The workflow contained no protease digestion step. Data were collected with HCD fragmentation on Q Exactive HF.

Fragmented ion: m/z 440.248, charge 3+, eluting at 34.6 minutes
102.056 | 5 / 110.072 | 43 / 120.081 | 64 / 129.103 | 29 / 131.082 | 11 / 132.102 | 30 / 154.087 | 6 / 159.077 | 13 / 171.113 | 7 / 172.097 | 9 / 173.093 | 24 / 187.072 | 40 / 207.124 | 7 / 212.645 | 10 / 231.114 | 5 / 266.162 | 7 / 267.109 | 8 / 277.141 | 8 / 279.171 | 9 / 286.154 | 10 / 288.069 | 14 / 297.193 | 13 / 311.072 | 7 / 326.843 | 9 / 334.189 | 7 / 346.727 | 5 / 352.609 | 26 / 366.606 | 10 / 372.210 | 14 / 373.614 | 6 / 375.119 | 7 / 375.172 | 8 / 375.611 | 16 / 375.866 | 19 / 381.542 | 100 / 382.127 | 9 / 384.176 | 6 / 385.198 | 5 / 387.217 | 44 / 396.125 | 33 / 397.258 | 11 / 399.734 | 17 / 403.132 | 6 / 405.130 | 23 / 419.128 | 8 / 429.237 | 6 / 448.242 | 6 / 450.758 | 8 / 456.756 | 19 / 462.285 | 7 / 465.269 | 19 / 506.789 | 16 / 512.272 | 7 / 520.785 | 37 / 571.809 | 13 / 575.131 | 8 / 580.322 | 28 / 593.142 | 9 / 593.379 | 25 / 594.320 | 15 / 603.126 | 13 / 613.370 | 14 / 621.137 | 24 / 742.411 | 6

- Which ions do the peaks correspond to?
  [(132.102, "y1 +L"), (279.171, "y2 +F"), (286.154, "b2 +RE"), (399.734, "b6(2+)"), (456.756, "b7(2+) +N"), (520.785, "b8(2+) +Q"), (594.320, "b9(2+) +F"), (448.242, "b7-17(2+)"), (512.272, "b8-17(2+)"), (102.056, "imm. E"), (120.081, "imm. F")]

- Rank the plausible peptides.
  REIRKDNQFL, probability 0.99

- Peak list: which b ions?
  b2, b6, b7, b8 and b9.

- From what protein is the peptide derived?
  Nucleolar protein 14 (NOP14, P78316), residues 805 to 814.

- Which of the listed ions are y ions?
  y1 and y2.

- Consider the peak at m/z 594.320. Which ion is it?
  Assignment for m/z 594.320: b9(2+), i.e. the first 9 residues (REIRKDNQF), charge 2+.